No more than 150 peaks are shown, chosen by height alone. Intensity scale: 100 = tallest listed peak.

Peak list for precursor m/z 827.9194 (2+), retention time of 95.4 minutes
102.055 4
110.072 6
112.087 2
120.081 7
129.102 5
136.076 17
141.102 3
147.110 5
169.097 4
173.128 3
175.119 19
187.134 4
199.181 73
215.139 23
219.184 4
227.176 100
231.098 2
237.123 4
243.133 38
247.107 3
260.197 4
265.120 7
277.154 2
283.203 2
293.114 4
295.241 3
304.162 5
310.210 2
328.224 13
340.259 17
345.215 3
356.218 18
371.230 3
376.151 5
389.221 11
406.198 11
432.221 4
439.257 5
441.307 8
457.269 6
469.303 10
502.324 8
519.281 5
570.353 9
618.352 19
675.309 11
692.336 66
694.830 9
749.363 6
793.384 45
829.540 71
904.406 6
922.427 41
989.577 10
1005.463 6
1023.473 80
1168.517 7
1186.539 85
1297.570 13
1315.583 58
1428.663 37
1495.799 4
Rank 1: LLLEYTETPYQER
ID confidence: 0.99
Mods: none
Theoretical neutral mass: 1653.8250 Da
Matched intensity: 77%
Bonds covered: 10 of 12
Protein: Glutathione S-transferase 2 (GSTM2, P20136)
Location: 19-31
Species: Gallus gallus
Annotated peaks: 227.18 -> b2, 1186.54 -> y9, 1023.47 -> y8, 199.18 -> a2, 692.34 -> y5, 1315.58 -> y10, 793.38 -> y6, 922.43 -> y7, 243.13 -> int. LE, 1428.66 -> y11, 215.14 -> int. LE-CO, 175.12 -> y1, 356.22 -> int. LLE, 136.08 -> imm Y, 340.26 -> b3, 1297.57 -> y10-H2O, 675.31 -> y5-NH3, 406.20 -> int. LEY, 469.30 -> b4, 441.31 -> a4, 265.12 -> int. YT, 1168.52 -> y9-H2O, 1005.46 -> y8-H2O, 304.16 -> y2, 519.28 -> int. LLEY, 293.11 -> int. EY, 237.12 -> int. YT-CO, 102.06 -> imm E, 432.22 -> y3, 247.11 -> int. YT-H2O, 231.10 -> int. TE, 112.09 -> imm R-NH3

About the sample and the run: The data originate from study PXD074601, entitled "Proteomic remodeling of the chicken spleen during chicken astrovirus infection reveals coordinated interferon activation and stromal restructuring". The sample comes from Gallus gallus. Spleen homogenized in SDS buffer, FASP digestion with trypsin/LysC after TCEP reduction and MMTS alkylation; nanoAcquity UPLC RP-18 160 min gradient, Q Exactive, data-dependent top-12 MS/MS, label-free quantification. Conditions of this sample: strain: specific-pathogen-free White Leghorn; material: spleen; time: 4 days post-infection. Digest: trypsin. Note that the instrument was Q Exactive.